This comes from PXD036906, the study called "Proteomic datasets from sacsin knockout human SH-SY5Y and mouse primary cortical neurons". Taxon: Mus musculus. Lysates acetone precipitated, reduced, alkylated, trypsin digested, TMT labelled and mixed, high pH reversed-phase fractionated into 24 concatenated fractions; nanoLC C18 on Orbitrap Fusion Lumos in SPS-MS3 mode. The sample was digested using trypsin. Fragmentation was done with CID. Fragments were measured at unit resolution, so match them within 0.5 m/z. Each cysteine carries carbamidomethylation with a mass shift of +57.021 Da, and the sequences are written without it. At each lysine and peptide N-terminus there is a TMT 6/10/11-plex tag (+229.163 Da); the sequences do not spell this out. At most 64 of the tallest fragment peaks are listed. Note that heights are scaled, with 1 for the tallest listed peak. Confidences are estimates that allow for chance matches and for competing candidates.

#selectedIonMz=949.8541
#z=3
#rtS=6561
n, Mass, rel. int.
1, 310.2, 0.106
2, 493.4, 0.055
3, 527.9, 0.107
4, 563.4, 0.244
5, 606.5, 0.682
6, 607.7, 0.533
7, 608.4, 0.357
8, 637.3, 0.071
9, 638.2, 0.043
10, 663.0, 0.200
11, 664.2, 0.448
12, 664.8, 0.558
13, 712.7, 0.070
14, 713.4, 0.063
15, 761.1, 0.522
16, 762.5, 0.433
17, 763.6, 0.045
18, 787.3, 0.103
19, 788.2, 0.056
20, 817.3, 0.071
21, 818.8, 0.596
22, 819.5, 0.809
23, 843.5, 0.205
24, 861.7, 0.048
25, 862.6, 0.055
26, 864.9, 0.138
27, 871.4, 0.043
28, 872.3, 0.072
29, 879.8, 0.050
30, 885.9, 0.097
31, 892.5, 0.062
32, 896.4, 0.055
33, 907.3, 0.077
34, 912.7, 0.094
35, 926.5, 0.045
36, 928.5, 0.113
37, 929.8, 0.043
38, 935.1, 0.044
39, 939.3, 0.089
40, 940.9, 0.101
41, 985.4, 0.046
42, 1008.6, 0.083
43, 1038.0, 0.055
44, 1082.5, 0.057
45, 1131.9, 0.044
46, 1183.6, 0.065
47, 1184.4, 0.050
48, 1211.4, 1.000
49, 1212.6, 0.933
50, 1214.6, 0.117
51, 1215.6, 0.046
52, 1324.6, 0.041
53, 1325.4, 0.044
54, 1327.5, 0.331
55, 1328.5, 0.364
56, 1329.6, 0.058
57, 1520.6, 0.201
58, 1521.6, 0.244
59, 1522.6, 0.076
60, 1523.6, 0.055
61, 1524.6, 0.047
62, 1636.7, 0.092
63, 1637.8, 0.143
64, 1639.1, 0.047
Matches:
#1 ASILEEISAALPVLPPTEPLGGCQR 0.90
PTMs: only the fixed ones
Theoretical neutral mass: 2846.5415 Da
Matched intensity: 48%
Backbone bonds with an ion: 7 of 24
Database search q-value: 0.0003
Protein match: Myosin phosphatase Rho-interacting protein (Mprip, Q5SWZ5)
Neutral mass: 2846.540 Da
Peak annotations: 787.3 y7; 1211.4 y11; 606.5 y11++; 1324.6 y12; 663.0 y12++; 1520.6 y14; 761.1 y14++; 817.3 y15++; 872.3 b6; 985.4 b7; 1214.6 b10; 1327.5 b11; 762.5 b13++; 819.5 b14++; 788.2 y7 iso1; 1212.6 y11 iso1; 1215.6 b10 iso1